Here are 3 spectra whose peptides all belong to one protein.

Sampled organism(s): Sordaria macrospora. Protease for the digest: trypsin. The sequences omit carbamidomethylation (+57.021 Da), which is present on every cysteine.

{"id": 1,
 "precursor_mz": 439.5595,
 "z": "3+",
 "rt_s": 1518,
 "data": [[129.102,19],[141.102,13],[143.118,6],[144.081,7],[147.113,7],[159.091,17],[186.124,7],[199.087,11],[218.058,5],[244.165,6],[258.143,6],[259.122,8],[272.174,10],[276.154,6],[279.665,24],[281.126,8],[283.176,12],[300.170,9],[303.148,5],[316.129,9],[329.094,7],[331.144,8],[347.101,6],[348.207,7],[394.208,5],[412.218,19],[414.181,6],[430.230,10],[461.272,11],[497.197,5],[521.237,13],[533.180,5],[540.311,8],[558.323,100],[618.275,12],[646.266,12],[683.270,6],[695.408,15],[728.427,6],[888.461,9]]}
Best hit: IWECGIPGKEK, probability 0.99
Identified fragments: y1-H2O+ = 129.102, y1+ = 147.113, immonium W = 159.091, internal GK = 186.124, internal CG = 218.058, y2-H2O+ = 258.143, a2+ = 272.174, y2+ = 276.154, y5++ = 279.665, internal PGK = 283.176, b2+ = 300.170, internal WE = 316.129, internal ECG-H2O = 329.094, internal CGI = 331.144, internal ECG = 347.101, internal PGKE = 412.218, y4+ = 461.272, internal WECG = 533.180, y5-H2O+ = 540.311, y5+ = 558.323, b5+ = 646.266, y7+ = 728.427, y8+ = 888.461

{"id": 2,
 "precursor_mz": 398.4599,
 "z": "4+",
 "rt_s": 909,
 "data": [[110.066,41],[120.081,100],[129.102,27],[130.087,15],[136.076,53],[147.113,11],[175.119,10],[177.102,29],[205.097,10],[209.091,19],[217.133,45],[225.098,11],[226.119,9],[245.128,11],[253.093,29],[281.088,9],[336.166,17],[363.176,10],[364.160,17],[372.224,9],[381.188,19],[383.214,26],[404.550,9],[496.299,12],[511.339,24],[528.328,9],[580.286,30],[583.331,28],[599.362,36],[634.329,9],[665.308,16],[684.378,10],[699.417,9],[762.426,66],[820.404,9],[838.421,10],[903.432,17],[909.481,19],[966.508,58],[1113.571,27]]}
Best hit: KDHPFGFYARPQK, probability 0.99
Identified fragments: immonium F = 120.081, y1-H2O+ = 129.102, y1-NH3+ = 130.087, immonium Y = 136.076, y1+ = 147.113, internal FG-CO = 177.102, internal FG = 205.097, internal PF-CO = 217.133, internal DH-CO = 225.098, b2-H2O+ = 226.119, internal PF = 245.128, internal DH = 253.093, b3-H2O+ = 363.176, b3-NH3+ = 364.160, y3+ = 372.224, b3+ = 381.188, y4+ = 528.328, y5+ = 599.362, b6-NH3+ = 665.308, y6+ = 762.426, y8+ = 966.508
Further peaks fit a co-eluting peptide: RAVALTSLAHR/3 at m/z 398.91, with y1+ = 175.119, y3+ = 383.214, y4+ = 496.299, b5+ = 511.339, y5+ = 583.331, y6+ = 684.378, b7+ = 699.417

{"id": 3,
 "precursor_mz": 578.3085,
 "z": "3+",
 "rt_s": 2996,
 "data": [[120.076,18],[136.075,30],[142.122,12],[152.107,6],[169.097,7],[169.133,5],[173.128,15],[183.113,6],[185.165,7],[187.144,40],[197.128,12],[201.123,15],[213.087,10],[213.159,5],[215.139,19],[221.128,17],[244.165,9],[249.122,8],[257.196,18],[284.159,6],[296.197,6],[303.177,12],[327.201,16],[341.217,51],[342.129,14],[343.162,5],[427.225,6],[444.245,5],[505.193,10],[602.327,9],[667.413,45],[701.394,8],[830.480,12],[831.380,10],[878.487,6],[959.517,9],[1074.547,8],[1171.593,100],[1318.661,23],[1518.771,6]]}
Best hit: LTVTFPDEYPTKPPK, probability 0.99
Identified fragments: immonium Y = 136.075, internal TV-CO = 173.128, internal TV-H2O = 183.113, a2+ = 187.144, b2-H2O+ = 197.128, internal TV = 201.123, internal PD = 213.087, b2+ = 215.139, internal TF-CO = 221.128, y2+ = 244.165, internal TF = 249.122, b3-H2O+ = 296.197, internal PTK = 327.201, y3+ = 341.217, internal PDE = 342.129, internal PDEY = 505.193, y6+ = 667.413, y7+ = 830.480, y8+ = 959.517, y9+ = 1074.547, y10+ = 1171.593, y11+ = 1318.661, y13+ = 1518.771

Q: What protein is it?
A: SUMO-conjugating enzyme UBC9 (SMACR_05584, A0A8S8ZFI8).

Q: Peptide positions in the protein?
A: KDHPFGFYARPQK (17-29), IWECGIPGKEK (39-49), LTVTFPDEYPTKPPK (59-73).

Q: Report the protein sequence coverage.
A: 25%, that is 39 of 157 residues.